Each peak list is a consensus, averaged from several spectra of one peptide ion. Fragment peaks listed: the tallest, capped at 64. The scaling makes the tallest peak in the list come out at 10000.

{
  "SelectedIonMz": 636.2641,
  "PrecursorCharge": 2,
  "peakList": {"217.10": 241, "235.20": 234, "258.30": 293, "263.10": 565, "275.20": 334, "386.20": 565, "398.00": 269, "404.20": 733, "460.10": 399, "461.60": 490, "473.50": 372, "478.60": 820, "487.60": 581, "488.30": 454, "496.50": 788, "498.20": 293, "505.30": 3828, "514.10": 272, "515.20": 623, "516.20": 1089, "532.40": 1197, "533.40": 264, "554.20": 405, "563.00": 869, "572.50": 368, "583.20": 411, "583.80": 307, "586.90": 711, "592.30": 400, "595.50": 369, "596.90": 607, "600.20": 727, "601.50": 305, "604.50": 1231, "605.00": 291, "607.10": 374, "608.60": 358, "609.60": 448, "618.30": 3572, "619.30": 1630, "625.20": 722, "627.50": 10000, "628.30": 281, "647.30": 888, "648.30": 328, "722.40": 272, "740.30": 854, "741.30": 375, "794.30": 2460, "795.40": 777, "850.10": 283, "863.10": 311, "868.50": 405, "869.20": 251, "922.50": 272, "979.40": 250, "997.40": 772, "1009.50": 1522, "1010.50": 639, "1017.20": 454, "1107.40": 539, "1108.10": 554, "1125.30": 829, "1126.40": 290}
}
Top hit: FDSQM(ox)DQEQK, very strong, 99%
Elemental formula: C51H78N14O22S; Share of listed intensity explained: 60%; Backbone bonds with an ion: 9 of 9; Protein match: Translation initiation factor rli1 (rli1, O60102); Protein's organism: Schizosaccharomyces pombe; Residues whose order the peaks leave open: none
Ion assignments: {"y2+": 275.20, "y3+": 404.20, "y4+": 532.40, "y5+": 647.30, "y6+": 794.30, "y7+": 922.50, "y8+": 1009.50, "y8++": 505.30, "y9++": 563.00, "b2+": 263.10, "b5+": 625.20, "b6+": 740.30, "b7+": 868.50, "b8+": 997.40, "b9+": 1125.30, "y3-H2O+": 386.20, "y4-NH3+": 515.20, "b4-H2O+": 460.10, "b6-H2O+": 722.40, "b8-H2O+": 979.40, "a2+": 235.20, "prec-H2O++": 627.50, "y4+ iso1": 533.40, "y5+ iso1": 648.30, "b6+ iso1": 741.30, "y6+ iso1": 795.40, "y8+ iso1": 1010.50, "b9+ iso1": 1126.40}

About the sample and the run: The sample was prepared from Schizosaccharomyces pombe. The peptide ions were fragmented by CID. Low-resolution MS/MS; allow 0.5 m/z on fragment masses.